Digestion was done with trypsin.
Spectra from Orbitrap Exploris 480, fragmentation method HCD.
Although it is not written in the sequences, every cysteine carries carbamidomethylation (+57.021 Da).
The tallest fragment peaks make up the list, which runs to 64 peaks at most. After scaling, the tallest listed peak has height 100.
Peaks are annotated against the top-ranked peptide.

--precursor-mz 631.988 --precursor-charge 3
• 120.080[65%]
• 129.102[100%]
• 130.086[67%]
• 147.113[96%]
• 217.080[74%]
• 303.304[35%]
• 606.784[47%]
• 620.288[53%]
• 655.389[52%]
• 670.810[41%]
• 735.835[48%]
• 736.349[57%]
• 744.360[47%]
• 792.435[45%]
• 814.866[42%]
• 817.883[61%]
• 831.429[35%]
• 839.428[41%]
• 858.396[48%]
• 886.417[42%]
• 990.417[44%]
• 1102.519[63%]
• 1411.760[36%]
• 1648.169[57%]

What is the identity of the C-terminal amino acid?
That is lysine (K).

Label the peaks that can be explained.
m/z 147.113: y1 +K
m/z 655.389: y5
m/z 792.435: y6 +H
m/z 839.428: y13^2+
m/z 217.080: b2 +SE
m/z 858.396: b7
m/z 1102.519: b9 +ML
m/z 620.288: b10^2+ +H
m/z 670.810: b11^2+ +T
m/z 744.360: b12^2+ +F
m/z 817.883: b13^2+ +F
m/z 129.102: y1-H2O
m/z 130.086: y1-NH3
m/z 735.835: b12-NH3^2+
m/z 120.080: immonium F

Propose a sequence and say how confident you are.
SEEQRLDMLHTFFLK
Est. probability: 99%

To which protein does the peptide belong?
Eukaryotic translation initiation factor 5 (C37C3.2, Q22918), residues 218 to 232.

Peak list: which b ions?
b2, b7, b9, b10, b11, b12 and b13.

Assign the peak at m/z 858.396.
You are looking at b7 at m/z 858.396, which corresponds to the first 7 residues (SEEQRLD), charge 1+.